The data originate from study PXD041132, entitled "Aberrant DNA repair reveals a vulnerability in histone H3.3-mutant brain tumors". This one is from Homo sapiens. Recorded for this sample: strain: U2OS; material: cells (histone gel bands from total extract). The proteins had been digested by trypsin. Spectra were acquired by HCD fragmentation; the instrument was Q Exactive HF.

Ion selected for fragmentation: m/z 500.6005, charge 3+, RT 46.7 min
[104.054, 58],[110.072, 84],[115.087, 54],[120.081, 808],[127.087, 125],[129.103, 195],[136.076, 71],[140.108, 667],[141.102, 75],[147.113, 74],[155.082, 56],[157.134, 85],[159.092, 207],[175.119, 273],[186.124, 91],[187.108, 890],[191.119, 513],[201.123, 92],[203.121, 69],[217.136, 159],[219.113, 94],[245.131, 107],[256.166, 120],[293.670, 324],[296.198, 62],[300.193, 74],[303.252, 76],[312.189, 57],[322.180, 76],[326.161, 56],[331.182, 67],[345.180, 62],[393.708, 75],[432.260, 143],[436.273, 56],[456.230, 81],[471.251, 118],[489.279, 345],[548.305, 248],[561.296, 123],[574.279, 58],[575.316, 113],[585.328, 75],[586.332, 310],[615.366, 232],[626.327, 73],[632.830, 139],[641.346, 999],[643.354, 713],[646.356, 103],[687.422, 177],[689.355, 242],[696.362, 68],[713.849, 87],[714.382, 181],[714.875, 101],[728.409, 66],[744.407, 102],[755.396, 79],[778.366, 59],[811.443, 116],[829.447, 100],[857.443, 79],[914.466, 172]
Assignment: AFWRQPAGPGSGIR (very high)
Mods: none
Monoisotopic mass: 1498.7793 Da
Precursor error: +0.2 ppm
Matched intensity: 58%
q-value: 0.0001
Protein's organism: Homo sapiens
Residues whose order the peaks leave open: S11-I13
Peaks accounted for: 120.081 (imm F) | 127.087 (internal-GP-CO) | 155.082 (internal-GP) | 159.092 (imm W) | 175.119 (y1+) | 191.119 (a2+) | 219.113 (b2+) | 293.670 (y6++) | 322.180 (y7++) | 345.180 (b5++) | 393.708 (b6++) | 432.260 (y4+) | 471.251 (internal-WRQ) | 489.279 (y5+) | 548.305 (y11++) | 561.296 (b4+) | 586.332 (y6+) | 626.327 (y7-NH3+) | 632.830 (y12-NH3++) | 641.346 (y12++) | 643.354 (y7+) | 689.355 (b5+) | 714.875 (y13++) | 811.443 (y9+) | 829.447 (a7+) | 857.443 (b7+) | 914.466 (b8+)